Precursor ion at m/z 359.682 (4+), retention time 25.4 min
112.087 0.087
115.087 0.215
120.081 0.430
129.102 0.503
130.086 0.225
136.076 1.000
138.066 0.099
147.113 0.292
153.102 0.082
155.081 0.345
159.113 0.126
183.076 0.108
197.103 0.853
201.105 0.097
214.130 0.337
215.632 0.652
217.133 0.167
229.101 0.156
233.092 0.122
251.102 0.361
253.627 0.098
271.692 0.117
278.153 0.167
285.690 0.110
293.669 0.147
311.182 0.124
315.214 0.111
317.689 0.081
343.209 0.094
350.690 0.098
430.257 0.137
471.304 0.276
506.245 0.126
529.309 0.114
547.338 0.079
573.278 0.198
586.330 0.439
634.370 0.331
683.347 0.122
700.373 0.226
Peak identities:
ion	m/z
y1 +K	147.113
y4 +PRE	529.309
y5 +G	586.330
y5²⁺	293.669
y6 +N	700.373
y6²⁺	350.690
b2 +GR	214.130
b3 +P	311.182
b5 +FD	573.278
y1-H2O	129.102
y1-NH3	130.086
y6-NH3	683.347
b2-NH3	197.103
int. GP	155.081
imm R-NH3	112.087
imm F	120.081
imm Y	136.076
Rank 1: GRPFDYNGPREK, probability 99%
Mods: none | Elemental formula: C63H94N20O19 | Monoisotopic mass: 1434.7004 Da | Bonds covered: 7 of 11 | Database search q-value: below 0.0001 | Species: Mus musculus | Residues whose order the peaks leave open: G1-R2, F4-D5, P9-E11

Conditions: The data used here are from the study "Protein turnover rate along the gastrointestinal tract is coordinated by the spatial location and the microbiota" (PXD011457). The specimen is from Mus musculus. Sample conditions: fraction: SAX fraction pH 11. The enzyme used for digestion was trypsin. Tandem mass spectra were obtained by HCD.